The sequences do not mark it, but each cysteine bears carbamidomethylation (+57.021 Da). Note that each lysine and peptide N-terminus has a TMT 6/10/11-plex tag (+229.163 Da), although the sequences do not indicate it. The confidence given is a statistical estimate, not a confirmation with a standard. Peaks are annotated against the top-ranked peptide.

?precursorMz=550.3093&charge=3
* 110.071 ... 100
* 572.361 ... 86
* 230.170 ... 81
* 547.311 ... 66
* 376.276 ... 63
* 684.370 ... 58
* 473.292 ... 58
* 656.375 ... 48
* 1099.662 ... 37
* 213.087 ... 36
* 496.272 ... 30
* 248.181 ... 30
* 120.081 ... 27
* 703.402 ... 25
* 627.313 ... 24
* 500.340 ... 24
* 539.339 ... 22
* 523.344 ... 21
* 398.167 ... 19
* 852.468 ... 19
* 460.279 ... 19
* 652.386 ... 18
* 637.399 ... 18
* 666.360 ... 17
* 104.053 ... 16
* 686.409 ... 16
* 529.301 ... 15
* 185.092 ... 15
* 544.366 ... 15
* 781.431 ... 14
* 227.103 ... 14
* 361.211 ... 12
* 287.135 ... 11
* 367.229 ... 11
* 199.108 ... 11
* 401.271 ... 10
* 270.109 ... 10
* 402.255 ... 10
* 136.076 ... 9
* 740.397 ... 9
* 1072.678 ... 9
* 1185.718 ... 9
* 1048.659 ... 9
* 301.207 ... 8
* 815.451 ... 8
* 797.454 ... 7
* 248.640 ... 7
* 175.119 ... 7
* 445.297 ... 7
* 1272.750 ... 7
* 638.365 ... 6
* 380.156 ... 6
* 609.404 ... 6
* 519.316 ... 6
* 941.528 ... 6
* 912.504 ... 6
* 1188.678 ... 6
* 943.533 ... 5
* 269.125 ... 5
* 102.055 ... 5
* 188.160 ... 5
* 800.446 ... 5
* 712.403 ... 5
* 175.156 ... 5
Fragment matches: {"y1 +K": 376.276, "y2 +F": 523.344, "y3 +E": 652.386, "y4 +E": 781.431, "y5 +A": 852.468, "b1 +M": 361.211, "b2 +V": 460.279, "b3 +S": 547.311, "b4 +H": 684.370, "b5 +L": 797.454, "b3-18": 529.301, "b4-18": 666.360, "a3": 519.316, "a4": 656.375, "Imm-E": 102.055, "Imm-M": 104.053, "Imm-H": 110.071, "Imm-F": 120.081, "cleaved tag": 230.170}
Top hit: MVSHLAEEFK 0.99
PTMs: only the fixed ones
Elemental formula: C69[13C]8H123N15[15N]2O20S
Observed mass: 1647.906 Da
Order taken from the database: none

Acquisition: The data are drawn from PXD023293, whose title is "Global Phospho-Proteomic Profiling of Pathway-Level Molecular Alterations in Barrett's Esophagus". Sample from Homo sapiens. The sample: material: esophageal biopsy; multiplexed: Barrett's esophagus, paired adjacent normal and non-Barrett's control biopsies. The enzyme used for digestion was trypsin. Acquisition was done on Q Exactive HF-X. Fragments with a clear isotope pattern were recalculated as singly charged ions.